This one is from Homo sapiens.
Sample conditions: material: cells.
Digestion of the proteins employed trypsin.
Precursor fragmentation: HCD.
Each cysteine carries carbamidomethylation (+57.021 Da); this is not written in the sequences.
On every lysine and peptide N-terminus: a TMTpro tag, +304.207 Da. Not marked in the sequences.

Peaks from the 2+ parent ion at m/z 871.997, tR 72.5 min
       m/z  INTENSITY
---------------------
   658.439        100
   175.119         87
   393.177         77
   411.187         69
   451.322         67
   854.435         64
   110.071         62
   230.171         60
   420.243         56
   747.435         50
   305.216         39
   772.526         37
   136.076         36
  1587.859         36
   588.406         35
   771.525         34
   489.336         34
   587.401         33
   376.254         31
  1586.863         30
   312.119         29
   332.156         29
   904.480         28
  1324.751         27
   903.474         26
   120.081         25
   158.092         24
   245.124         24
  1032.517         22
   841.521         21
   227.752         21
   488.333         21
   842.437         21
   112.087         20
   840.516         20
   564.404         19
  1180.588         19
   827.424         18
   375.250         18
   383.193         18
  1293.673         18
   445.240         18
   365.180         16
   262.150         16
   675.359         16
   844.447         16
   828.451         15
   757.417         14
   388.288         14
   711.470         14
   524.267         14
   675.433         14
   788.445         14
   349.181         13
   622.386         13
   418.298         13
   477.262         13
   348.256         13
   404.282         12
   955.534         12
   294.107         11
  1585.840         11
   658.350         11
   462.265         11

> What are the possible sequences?
DGPTLDEFLK (almost certain)

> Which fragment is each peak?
{"y1": 451.322, "y2": 564.404, "y3": 711.470, "y4": 840.516, "y5": 955.534, "b1": 420.243, "b2": 477.262, "b4": 675.359, "b5": 788.445, "b6": 903.474, "b7": 1032.517, "imm F": 120.081, "cleaved tag": 305.216, "y4 M+1": 841.521, "b6 M+1": 904.480}

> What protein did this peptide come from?
Protein NYNRIN (NYNRIN, Q9P2P1), residues 936 to 945.